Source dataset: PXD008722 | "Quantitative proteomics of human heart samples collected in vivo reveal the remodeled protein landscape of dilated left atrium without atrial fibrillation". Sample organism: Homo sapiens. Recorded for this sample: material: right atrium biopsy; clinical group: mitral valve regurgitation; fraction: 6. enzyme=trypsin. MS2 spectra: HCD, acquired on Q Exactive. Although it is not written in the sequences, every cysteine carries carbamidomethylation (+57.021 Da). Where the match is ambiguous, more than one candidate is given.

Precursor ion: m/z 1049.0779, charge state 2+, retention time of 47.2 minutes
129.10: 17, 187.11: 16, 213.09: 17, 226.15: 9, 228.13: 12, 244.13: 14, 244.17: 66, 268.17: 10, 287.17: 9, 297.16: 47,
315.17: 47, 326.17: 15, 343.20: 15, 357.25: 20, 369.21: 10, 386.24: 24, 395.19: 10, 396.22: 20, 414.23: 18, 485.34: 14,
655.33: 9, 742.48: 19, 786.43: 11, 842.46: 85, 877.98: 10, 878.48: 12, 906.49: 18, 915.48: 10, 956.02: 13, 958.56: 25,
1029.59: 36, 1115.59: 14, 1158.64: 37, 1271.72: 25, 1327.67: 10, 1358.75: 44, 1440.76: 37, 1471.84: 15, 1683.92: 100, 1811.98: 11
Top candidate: VSVGAPDLSLEASEGSIKLPK
Conf.: very strong, 99%
Formula: C92H157N23O32
Monoisotopic mass: 2096.1365 Da
Precursor mass error: +2.3 ppm
Bond coverage: 14 of 20
Source protein: Neuroblast differentiation-associated protein AHNAK (AHNAK, Q09666)
Protein positions: 5385-5405
Taxon: Homo sapiens
Observed mass: 2096.141 Da
Order not shown by the fragments: V1-S2, P6-D7, S13-E14, G15-I17, P20-K21
Fragment annotation:
m/z 244.17: y2
m/z 357.25: y3
m/z 485.34: y4
m/z 742.48: y7
m/z 958.56: y9
m/z 1029.59: y10
m/z 1158.64: y11
m/z 1271.72: y12
m/z 1358.75: y13
m/z 1471.84: y14
m/z 1683.92: y16
m/z 842.46: y16 2+
m/z 877.98: y17 2+
m/z 1811.98: y18
m/z 906.49: y18 2+
m/z 956.02: y19 2+
m/z 187.11: b2
m/z 343.20: b4
m/z 414.23: b5
m/z 129.10: y1-H2O
m/z 226.15: y2-H2O
m/z 268.17: b3-H2O
m/z 396.22: b5-H2O
m/z 386.24: a5
m/z 213.09: int(PD)
m/z 228.13: int(VGA)
m/z 244.13: int(SVG)
m/z 315.17: int(SVGA)
m/z 326.17: int(PDL)
m/z 655.33: int(PDLSLE)
m/z 878.48: y17 2+ isotope